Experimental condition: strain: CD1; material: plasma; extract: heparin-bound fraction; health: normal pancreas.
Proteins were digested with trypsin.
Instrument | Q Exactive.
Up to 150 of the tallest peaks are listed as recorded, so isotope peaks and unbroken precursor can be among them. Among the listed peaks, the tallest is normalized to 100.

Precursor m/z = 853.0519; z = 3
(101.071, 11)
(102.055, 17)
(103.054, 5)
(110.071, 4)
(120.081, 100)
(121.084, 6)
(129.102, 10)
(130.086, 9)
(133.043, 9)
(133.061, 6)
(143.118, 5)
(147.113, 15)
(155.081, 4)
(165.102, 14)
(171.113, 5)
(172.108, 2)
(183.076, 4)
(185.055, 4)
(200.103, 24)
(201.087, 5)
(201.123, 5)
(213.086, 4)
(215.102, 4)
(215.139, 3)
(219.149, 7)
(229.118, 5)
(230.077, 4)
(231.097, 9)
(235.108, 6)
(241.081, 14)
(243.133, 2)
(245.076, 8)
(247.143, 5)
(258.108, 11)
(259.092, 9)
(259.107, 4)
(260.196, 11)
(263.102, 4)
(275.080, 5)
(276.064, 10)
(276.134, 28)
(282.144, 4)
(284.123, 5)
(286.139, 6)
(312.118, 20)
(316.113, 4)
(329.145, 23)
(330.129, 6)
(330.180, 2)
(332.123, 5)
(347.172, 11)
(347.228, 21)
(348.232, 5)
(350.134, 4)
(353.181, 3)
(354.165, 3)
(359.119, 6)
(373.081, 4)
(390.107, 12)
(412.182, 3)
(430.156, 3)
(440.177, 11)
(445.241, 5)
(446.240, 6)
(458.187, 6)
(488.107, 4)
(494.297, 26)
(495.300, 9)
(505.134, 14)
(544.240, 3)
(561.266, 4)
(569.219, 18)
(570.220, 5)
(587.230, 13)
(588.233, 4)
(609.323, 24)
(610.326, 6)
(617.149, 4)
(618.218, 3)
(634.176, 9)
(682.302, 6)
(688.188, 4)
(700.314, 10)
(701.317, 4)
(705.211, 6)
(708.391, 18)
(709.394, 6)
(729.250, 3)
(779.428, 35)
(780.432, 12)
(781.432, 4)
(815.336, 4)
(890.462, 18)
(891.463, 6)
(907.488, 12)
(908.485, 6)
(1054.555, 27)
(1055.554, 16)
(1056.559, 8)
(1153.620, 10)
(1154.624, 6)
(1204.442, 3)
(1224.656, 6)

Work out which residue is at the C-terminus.
Lysine [K].

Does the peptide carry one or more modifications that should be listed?
Yes; carbamidomethylation on C8.

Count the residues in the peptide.
A total of 22 residues.

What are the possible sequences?
EEAQEIDC[Carbamidomethyl]NDEAVFQAVDFSLK
How sure: secure

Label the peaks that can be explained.
immonium Q (101.071), a1 (102.055), immonium F (120.081), immonium F iso1 (121.084), y1-H2O (129.102), y1-NH3 (130.086), immonium C(cam) (133.043), int(AV-CO) (143.118), y1 (147.113), int(AV) (171.113), int(AQ-CO) (172.108), int(EA-H2O) (183.076), int(AQ) (200.103), int(EA) (201.087), int(SL) (201.123), int(VD) (215.102), int(EI-CO) (215.139), int(VF-CO) (219.149), int(ID) (229.118), int(ND) (230.077), a2 (231.097), int(FS) (235.108), b2-H2O (241.081), int(EI) (243.133), int(DE) (245.076), int(VF) (247.143), int(QE) (258.108), b2 (259.092), y2 (260.196), int(DF) (263.102), int(C[Carbamidomethyl]N) (275.080), int(DC[Carbamidomethyl]) (276.064), int(FQ) (276.134), int(AVD) (286.139), b3-H2O (312.118), int(DEA) (316.113), int(EAQ) (329.145), b3 (330.129), int(DFS-H2O) (332.123), int(FQA) (347.172), y3 (347.228), y3 iso1 (348.232), int(DFS) (350.134), int(NDE) (359.119), int(DC[Carbamidomethyl]N) (390.107), int(NDEA) (430.156), b4-H2O (440.177), y8-H2O++ (445.241), int(AVFQ) (446.240), b4 (458.187), y4 (494.297), y4 iso1 (495.300), int(DC[Carbamidomethyl]ND) (505.134), b5-H2O (569.219), b5-H2O iso1 (570.220), b5 (587.230), b5 iso1 (588.233), y5 (609.323), y5 iso1 (610.326), b6-H2O (682.302), b6 (700.314), b6 iso1 (701.317), y6 (708.391), y6 iso1 (709.394), y7 (779.428), y7 iso1 (780.432), y7 iso2 (781.432), b7 (815.336), y8-NH3 (890.462), y8-NH3 iso1 (891.463), y8 (907.488), y8 iso1 (908.485), y9 (1054.555), y9 iso1 (1055.554), y9 iso2 (1056.559), y10 (1153.620), y10 iso1 (1154.624), b10 (1204.442), y11 (1224.656)

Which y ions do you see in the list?
y1, y2, y3, y4, y5, y6, y7, y8, y9, y10 and y11.